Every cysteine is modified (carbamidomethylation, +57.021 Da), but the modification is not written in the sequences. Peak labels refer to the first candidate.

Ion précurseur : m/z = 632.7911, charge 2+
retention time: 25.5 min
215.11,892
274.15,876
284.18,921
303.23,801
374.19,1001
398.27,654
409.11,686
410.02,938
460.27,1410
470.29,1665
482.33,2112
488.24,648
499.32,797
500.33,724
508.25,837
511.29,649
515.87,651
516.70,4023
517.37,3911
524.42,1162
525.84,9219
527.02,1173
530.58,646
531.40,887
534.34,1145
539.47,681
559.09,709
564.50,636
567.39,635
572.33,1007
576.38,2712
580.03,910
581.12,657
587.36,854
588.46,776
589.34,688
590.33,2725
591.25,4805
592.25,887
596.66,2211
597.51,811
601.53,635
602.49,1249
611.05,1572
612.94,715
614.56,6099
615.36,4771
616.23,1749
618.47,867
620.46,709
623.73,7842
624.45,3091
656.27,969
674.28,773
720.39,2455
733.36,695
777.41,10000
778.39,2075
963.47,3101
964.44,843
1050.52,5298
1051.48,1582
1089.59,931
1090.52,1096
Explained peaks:
215.11 b2
274.15 a3
284.18 b3-H2O
303.23 y2
374.19 y3
460.27 a4
470.29 b4-H2O
482.33 y8++
488.24 b4
525.84 y9++
534.34 y4
567.39 y10-H2O++
576.38 y10++
591.25 y5
592.25 y5 isotope
623.73 precursor-H2O++
656.27 b6-H2O
674.28 b6
720.39 y6
777.41 y7
778.39 y7 isotope
963.47 y8
964.44 y8 isotope
1050.52 y9
1051.48 y9 isotope
1090.52 b10
Call: ITSWGEGCAQR
Estimated confidence: secure
Competing matches: none
Mods: only the fixed ones
Intensity explained: 55%
Bonds covered: 10 of 10
Source protein: Coagulation factor XI (F11, P03951)
Termini: one end was not made by the enzyme
Order not fixed by the main ion series: none

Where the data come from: The sample is from Homo sapiens. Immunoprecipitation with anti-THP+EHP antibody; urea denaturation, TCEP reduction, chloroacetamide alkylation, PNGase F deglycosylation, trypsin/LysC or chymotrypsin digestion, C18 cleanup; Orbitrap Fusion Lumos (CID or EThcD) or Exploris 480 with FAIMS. Enzymatic digestion was performed using trypsin. The fragments were produced by CID. Fragment masses are of low resolution, good to about 0.5 m/z.